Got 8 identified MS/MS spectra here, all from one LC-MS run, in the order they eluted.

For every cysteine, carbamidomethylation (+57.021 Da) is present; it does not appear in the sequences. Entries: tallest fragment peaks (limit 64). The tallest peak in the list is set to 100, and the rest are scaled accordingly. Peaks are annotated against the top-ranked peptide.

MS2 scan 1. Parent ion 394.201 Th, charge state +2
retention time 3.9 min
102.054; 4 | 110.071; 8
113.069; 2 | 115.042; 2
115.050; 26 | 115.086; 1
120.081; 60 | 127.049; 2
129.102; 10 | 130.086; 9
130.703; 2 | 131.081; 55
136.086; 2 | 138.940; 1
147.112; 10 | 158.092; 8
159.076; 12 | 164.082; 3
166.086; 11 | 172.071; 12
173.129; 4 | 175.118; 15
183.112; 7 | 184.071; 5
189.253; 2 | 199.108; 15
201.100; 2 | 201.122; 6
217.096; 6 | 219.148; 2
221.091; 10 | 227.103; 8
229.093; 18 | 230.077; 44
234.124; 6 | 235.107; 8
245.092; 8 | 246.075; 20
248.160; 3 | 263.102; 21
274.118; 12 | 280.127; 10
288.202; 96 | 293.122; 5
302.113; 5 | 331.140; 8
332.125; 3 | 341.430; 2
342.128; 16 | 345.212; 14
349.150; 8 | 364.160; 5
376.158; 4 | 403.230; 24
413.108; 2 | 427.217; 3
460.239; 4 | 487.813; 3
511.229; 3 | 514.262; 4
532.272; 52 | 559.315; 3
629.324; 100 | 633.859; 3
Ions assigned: y(1) +R 175.12, y(2) +L 288.20, y(3) +D 403.23, y(4) +E 532.27, y(5) +P 629.32, b(2) +SA 159.08, y(1)-NH3 158.09, y(4)-H2O 514.26, a(2) 131.08, int PE-CO 199.11, int PE 227.10, int PED 342.13, imm. E 102.05
Best match: SAPEDLR
Confidence: 0.95
Could also be: none close
PTMs: none
Molecular formula: C32H54N10O13

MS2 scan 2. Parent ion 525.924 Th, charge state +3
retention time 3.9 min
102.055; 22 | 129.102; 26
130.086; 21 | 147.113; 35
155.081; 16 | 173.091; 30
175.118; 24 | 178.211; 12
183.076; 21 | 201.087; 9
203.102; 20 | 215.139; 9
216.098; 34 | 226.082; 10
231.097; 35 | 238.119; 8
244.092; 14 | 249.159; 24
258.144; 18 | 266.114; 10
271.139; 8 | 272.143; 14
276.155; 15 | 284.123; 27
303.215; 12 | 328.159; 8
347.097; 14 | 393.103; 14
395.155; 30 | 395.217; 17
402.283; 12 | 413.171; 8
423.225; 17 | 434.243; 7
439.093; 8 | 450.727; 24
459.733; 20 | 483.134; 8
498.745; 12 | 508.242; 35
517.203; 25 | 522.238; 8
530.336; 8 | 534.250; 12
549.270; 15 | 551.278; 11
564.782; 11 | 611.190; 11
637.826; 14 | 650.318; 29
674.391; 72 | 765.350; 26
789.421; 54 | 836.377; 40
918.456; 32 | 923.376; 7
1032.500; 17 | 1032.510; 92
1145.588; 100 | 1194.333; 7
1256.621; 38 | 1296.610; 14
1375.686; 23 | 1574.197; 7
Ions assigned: y(1) +R 175.12, y(2) +K 303.22, y(3) +V 402.28, y(4) +Q 530.34, y(6) +GS 674.39, y(7) +D 789.42, y(7)++ 395.22, y(8) +E 918.46, y(8)++ 459.73, y(9) +N 1032.51, y(10) +L 1145.59, y(11)++ +E 637.83, y(12) +T 1375.69, b(2) +EA 201.09, y(8)-H2O++ 450.73, y(9)-NH3++ 508.24, y(10)-NH3++ 564.78, y(11)-H2O 1256.62, b(2)-H2O 183.08, b(3)-H2O 284.12, b(4)-H2O 413.17, a(1) 102.06, a(2) 173.09, int TE-CO 203.10, int SQ 216.10, int NE-H2O 226.08, int TE 231.10, int NE 244.09
Best match: EATELNEDGSQVKR
Confidence: 0.99
Could also be: none close
PTMs: none
Molecular formula: C63H106N20O27

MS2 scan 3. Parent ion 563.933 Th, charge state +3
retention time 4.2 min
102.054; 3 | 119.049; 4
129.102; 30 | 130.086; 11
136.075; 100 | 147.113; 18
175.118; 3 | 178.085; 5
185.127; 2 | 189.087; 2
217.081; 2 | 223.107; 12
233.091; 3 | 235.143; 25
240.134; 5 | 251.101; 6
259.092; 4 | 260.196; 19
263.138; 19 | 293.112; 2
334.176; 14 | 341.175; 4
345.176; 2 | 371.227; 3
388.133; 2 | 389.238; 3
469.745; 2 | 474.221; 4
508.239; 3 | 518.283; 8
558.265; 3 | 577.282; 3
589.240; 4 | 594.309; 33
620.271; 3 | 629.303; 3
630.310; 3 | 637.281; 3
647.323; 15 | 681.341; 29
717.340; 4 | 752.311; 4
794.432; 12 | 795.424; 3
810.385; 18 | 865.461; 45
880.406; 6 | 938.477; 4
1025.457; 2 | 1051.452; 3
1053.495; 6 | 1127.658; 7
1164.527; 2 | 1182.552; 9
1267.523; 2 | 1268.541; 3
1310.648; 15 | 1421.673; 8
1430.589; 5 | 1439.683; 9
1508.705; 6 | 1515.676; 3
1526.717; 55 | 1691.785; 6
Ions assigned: y(1) +K 147.11, y(2) +I 260.20, y(3) +E 389.24, y(4) +E 518.28, y(5) +E 647.32, y(6) +Y 810.39, y(7) +K 938.48, y(7)++ 469.75, y(8) +D 1053.50, y(9) +E 1182.55, y(10) +K 1310.65, y(11) +E 1439.68, y(12) +S 1526.72, b(2) +YS 251.10, b(4) +EK 508.24, b(5) +E 637.28, b(6) +D 752.31, b(7) +K 880.41, b(11) 1430.59, y(1)-H2O 129.10, y(1)-NH3 130.09, y(3)-H2O 371.23, y(5)-H2O 629.30, y(9)-H2O 1164.53, y(11)-H2O 1421.67, y(12)-H2O 1508.71, b(2)-H2O 233.09, b(8)-H2O 1025.46, a(2) 223.11, precursor-NH3+++ 558.27, int SE-CO 189.09, int SE 217.08, int EE 259.09, int YE 293.11, int SEK 345.18, int EEE 388.13, int SEKE 474.22, imm. E 102.05, imm. Y 136.08
Best match: YSEKEDKYEEEIK
Confidence: 0.99
Could also be: none close
PTMs: none
Molecular formula: C74H112N16O29

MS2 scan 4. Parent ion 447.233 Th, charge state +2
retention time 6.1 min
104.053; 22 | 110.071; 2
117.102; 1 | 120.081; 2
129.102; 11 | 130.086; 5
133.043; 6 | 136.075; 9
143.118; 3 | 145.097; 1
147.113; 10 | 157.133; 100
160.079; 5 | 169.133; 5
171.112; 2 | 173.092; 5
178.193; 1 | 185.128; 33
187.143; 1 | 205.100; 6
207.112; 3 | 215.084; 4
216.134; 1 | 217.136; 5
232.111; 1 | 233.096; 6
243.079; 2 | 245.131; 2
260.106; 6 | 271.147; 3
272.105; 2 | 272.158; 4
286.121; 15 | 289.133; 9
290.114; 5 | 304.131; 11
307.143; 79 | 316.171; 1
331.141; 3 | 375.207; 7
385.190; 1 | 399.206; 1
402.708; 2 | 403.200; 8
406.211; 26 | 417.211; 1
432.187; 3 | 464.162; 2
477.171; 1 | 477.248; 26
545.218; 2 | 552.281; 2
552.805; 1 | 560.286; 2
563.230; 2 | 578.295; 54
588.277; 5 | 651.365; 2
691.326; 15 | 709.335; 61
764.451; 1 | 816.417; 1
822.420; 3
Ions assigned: y(1) +K 147.11, y(2) +C 307.14, y(3) +V 406.21, y(4) +A 477.25, y(5) +T 578.30, y(6) +M 709.34, y(7) +L 822.42, b(2) +AL 185.13, b(3) +M 316.17, b(4) +T 417.21, y(1)-H2O 129.10, y(1)-NH3 130.09, y(2)-H2O 289.13, y(2)-NH3 290.11, y(5)-H2O 560.29, y(6)-H2O 691.33, y(7)-H2O++ 402.71, y(7)-NH3++ 403.20, b(4)-H2O 399.21, a(2) 157.13, int AV-CO 143.12, int TA-CO 145.10, int AV 171.11, int TA 173.09, int MT-CO 205.10, int MT-H2O 215.08, int LM-CO 217.14, int VC-CO 232.11, int MT 233.10, int LM 245.13, int VC 260.11, int TAV 272.16, int MTA-H2O 286.12, int MTA 304.13, int AVC 331.14, int TAVC 432.19, imm. M 104.05, imm. C(cam) 133.04
Best match: ALMTAVCK
Confidence: 0.99
Could also be: none close
PTMs: only the fixed ones
Molecular formula: C37H68N10O11S2

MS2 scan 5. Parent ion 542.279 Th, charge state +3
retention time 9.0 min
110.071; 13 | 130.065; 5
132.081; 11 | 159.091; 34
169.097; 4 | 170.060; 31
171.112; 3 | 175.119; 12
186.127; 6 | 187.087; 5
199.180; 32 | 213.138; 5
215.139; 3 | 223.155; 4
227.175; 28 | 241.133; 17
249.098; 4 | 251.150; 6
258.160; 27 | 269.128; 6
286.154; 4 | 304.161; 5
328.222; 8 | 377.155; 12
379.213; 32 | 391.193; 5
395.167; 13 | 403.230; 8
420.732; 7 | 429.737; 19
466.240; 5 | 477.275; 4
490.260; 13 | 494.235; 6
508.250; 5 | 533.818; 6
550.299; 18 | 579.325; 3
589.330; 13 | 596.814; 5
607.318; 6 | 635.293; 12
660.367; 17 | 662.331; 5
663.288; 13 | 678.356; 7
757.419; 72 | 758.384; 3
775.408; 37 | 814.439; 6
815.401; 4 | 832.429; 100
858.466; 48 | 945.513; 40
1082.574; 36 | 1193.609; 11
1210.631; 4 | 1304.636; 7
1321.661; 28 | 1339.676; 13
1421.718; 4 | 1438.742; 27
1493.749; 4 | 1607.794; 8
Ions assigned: y(1) +R 175.12, y(2) +E 304.16, y(3) +V 403.23, y(4) +F 550.30, y(5) +Q 678.36, y(6) +P 775.41, y(7) +G 832.43, y(8) +L 945.51, y(9) +H 1082.57, y(10) +Q 1210.63, y(11) +E 1339.68, y(12) +V 1438.74, b(2) +WV 286.15, b(11) 1321.66, y(6)-NH3 758.38, y(7)-NH3 815.40, y(10)-NH3 1193.61, y(10)-H2O++ 596.81, y(12)-NH3 1421.72, b(5)-NH3 663.29, b(11)-NH3 1304.64, a(2) 258.16, int LG 171.11, int HL-CO 223.16, int HL 251.15, int EQH-H2O 377.16, int EQH 395.17, int VEQH 494.24, int EQHL 508.25, imm. H 110.07, imm. W 159.09
Best match: WVEQHLGPQFVER
Confidence: 0.99
Could also be: none close
PTMs: none
Molecular formula: C75H109N21O20

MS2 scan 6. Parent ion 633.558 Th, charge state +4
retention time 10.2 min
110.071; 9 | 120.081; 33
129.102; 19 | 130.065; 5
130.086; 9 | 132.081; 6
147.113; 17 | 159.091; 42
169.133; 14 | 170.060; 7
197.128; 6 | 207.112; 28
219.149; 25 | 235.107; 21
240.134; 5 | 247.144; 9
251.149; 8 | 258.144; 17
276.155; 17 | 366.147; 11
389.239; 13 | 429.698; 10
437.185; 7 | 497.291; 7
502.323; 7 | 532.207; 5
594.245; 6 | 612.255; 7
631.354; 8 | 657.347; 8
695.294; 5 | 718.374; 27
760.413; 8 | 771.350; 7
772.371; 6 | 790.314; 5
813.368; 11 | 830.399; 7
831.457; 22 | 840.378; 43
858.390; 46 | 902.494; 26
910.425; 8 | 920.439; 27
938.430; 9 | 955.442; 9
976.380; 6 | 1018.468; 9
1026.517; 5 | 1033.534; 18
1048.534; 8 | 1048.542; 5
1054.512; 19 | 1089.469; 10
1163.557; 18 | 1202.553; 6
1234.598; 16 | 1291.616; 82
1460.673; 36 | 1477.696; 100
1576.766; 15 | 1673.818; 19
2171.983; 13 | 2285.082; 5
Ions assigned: y(1) +K 147.11, y(2) +E 276.16, y(3) +L 389.24, y(4) +L 502.32, y(6) +EE 760.41, y(7) +C 920.44, y(8) +K 1048.53, y(9) +D 1163.56, y(10) +A 1234.60, y(11) +G 1291.62, y(12) +W 1477.70, y(13) +V 1576.77, y(14) +P 1673.82, y(18) 2171.98, y(19) +I 2285.08, b(2) +FV 247.14, b(4) +IH 497.29, b(7) +CNS 858.39, b(7)++ 429.70, b(8) +P 955.44, b(9) +V 1054.51, y(1)-H2O 129.10, y(1)-NH3 130.09, y(2)-H2O 258.14, y(12)-NH3 1460.67, b(7)-H2O 840.38, a(2) 219.15, a(7) 830.40, a(9) 1026.52, int PV-CO 169.13, int PV 197.13, int IH 251.15, int CEEL 532.21, imm. H 110.07, imm. F 120.08, imm. W 159.09
Best match: FVIHCNSPVWGADKCEELLEK
Confidence: 0.99
Could also be: none close
PTMs: only the fixed ones
Molecular formula: C112H171N29O34S2

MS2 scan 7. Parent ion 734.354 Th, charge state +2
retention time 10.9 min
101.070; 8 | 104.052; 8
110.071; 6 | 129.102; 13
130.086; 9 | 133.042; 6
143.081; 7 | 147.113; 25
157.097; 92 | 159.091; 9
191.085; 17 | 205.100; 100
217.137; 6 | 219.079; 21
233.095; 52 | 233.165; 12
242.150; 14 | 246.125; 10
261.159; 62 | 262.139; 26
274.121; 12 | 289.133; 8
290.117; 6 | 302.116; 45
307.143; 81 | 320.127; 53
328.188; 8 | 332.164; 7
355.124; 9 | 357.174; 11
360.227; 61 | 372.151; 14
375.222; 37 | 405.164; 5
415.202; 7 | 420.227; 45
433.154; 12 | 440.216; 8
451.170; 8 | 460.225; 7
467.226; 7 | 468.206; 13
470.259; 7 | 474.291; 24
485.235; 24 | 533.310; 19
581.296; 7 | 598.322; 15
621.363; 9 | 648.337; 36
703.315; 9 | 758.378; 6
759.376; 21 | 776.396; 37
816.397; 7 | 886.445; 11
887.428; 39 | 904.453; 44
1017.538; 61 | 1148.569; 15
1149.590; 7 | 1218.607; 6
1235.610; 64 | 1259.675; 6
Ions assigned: y(1) +K 147.11, y(2) +C 307.14, y(3) +I 420.23, y(4) +I 533.31, y(5) +D 648.34, y(6) +Q 776.40, y(7) +Q 904.45, y(8) +L 1017.54, y(9) +M 1148.57, y(10) +S 1235.61, b(2) +TM 233.10, b(3) +S 320.13, b(4) +M 451.17, y(1)-H2O 129.10, y(1)-NH3 130.09, y(2)-H2O 289.13, y(2)-NH3 290.12, y(6)-H2O 758.38, y(6)-NH3 759.38, y(7)-H2O 886.45, y(7)-NH3 887.43, b(3)-H2O 302.12, b(4)-H2O 433.15, a(2) 205.10, int MS-CO 191.09, int MS 219.08, int LQ 242.15, int IC-CO 246.13, int IC 274.12, int SML 332.16, int QDI 357.17, int QQD 372.15, int SMLQ 460.23, int QDII 470.26, int LQQD 485.24, imm. Q 101.07, imm. M 104.05, imm. C(cam) 133.04
Best match: TMSMLQQDIICK
Confidence: 0.99
Could also be: none close
PTMs: only the fixed ones
Molecular formula: C60H106N16O20S3

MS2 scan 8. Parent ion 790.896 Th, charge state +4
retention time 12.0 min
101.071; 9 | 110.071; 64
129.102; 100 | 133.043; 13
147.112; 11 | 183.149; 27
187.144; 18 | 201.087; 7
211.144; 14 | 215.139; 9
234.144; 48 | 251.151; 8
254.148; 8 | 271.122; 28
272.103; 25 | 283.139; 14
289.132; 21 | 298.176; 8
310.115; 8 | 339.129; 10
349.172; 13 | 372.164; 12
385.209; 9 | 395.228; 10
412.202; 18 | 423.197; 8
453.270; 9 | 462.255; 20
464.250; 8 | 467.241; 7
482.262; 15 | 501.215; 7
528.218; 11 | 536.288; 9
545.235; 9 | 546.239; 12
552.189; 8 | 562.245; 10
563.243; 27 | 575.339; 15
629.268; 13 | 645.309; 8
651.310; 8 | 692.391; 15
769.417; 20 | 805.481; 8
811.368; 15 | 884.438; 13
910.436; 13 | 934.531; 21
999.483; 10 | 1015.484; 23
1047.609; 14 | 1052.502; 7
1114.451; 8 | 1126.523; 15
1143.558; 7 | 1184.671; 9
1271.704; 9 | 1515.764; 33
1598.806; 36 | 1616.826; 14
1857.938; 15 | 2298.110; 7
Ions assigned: y(1) +K 147.11, y(2) +S 234.14, y(3) +D 349.17, y(4) +L 462.26, y(5) +I 575.34, y(7) +GH 769.42, y(7)++ 385.21, y(8) +D 884.44, y(9) +M 1015.48, b(2) +CK 289.13, y(1)-H2O 129.10, y(10)-NH3 1126.52, b(2)-H2O 271.12, b(2)-NH3 272.10, a(1) 133.04, int PLS 298.18, int DGH 310.12, int PPLS 395.23, int DGHI 423.20, int PILE 453.27, int PPLSS 482.26, imm. Q 101.07, imm. H 110.07
Best match: CKPPLSSPILELHSEDTLQMDGHILDSK
Confidence: 0.90
Could also be: none close
PTMs: only the fixed ones
Molecular formula: C136H222N36O46S2

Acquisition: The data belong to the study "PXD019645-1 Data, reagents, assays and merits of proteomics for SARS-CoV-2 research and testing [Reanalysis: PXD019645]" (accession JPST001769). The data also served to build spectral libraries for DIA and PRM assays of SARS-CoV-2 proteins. Proteolysis: trypsin. The peptides were measured on Orbitrap Fusion Lumos.